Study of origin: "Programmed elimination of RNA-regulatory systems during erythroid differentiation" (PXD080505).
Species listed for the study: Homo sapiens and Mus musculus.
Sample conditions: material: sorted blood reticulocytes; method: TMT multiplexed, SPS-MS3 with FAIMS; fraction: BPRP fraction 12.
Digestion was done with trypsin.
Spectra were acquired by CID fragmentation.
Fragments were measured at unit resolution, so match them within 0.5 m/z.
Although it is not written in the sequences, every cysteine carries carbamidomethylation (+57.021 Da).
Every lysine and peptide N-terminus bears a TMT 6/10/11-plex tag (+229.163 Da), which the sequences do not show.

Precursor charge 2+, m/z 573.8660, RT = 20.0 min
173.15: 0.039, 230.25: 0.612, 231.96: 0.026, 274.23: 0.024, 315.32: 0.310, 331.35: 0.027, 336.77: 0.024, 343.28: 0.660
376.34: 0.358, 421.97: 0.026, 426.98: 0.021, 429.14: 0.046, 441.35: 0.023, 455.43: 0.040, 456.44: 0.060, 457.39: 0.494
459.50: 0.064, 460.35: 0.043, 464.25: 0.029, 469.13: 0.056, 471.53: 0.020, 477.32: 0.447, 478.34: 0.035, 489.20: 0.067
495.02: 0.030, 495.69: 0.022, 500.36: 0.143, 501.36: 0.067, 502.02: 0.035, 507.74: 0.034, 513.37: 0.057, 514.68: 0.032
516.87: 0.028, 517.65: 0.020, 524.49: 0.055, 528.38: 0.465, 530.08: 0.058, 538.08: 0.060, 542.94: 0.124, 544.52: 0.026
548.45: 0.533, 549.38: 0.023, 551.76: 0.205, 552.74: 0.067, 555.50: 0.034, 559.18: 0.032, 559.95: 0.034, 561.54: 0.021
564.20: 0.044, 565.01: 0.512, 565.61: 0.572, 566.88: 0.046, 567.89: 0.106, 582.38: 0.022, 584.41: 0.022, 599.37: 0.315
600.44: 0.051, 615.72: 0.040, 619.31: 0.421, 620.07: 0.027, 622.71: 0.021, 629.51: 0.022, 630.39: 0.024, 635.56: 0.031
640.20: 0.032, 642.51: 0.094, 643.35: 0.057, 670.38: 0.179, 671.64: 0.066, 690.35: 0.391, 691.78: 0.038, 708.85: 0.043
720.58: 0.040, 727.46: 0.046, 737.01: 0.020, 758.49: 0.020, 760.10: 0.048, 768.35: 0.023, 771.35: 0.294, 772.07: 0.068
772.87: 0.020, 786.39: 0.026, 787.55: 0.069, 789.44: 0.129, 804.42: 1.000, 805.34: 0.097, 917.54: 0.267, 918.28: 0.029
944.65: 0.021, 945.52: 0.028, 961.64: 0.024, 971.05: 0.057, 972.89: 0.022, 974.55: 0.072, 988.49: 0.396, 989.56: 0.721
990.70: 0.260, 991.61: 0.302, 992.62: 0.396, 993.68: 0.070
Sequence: LNAAATK
Match probability: 99%
Close rivals: -
Modifications: only the fixed ones | Mass error: +0.0 ppm | Cleavages seen: 6 of 6 | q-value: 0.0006 | Order not fixed by the main ion series: none
Peak annotations:
* 315.32 = a1
* 343.28 = b1
* 376.34 = y1
* 457.39 = b2
* 477.32 = y2
* 478.34 = y2 isotope
* 500.36 = a3
* 528.38 = b3
* 548.45 = y3
* 549.38 = y3 isotope
* 565.01 = parent-H2O 2+
* 582.38 = b4-NH3
* 599.37 = b4
* 600.44 = b4 isotope
* 619.31 = y4
* 642.51 = a5
* 670.38 = b5
* 690.35 = y5
* 771.35 = b6
* 804.42 = y6
* 805.34 = y6 isotope